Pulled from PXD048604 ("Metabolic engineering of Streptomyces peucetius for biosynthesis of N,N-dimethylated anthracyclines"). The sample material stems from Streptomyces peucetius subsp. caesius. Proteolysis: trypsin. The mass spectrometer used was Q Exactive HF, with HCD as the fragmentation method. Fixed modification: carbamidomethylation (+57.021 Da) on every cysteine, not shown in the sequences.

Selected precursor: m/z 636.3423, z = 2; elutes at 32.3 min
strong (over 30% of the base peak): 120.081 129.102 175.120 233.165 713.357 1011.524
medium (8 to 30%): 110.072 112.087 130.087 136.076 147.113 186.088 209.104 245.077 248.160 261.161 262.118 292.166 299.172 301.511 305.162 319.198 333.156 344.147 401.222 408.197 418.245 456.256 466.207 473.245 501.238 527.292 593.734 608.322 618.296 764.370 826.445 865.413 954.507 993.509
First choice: IFGGALGEAHATK
Assignment confidence: 99%
Modified residues: none
Molecular formula: C57H90N16O17
Monoisotopic mass: 1270.6670 Da
Error: +2.4 ppm
Share of listed intensity explained: 69%
Bonds covered: 9 of 12
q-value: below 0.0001
Measured neutral mass: 1270.670 Da
Peak assignments: imm. F at 120.081; a2 at 233.165; y11 at 1011.524; y7 at 713.357; y1-H2O at 129.102; y8 at 826.445; y4 at 456.256; int FGG at 262.118; b2 at 261.161; y5 at 527.292; int FGGA at 333.156; imm. H at 110.072; y1 at 147.113; int GGA at 186.088; int GGAL at 299.172; y11-H2O at 993.509; y2 at 248.160; int AH at 209.104; y10 at 954.507; y3 at 319.198; y1-NH3 at 130.087